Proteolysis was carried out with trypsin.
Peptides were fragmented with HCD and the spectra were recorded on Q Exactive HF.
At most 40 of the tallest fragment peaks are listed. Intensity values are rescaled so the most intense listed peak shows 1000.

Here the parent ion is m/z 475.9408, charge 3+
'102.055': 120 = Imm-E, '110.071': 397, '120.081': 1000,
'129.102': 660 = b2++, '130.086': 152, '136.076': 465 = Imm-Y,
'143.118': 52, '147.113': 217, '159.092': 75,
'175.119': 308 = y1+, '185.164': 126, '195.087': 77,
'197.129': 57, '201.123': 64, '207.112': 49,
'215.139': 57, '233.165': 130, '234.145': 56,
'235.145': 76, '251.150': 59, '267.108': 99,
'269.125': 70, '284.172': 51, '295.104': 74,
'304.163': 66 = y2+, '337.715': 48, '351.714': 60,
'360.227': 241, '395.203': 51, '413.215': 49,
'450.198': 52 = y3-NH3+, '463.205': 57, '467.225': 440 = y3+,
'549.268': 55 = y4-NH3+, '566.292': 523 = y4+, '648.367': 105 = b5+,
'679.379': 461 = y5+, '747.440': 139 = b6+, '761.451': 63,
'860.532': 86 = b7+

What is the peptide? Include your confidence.
KKIDYVLVYER (confidence 99%)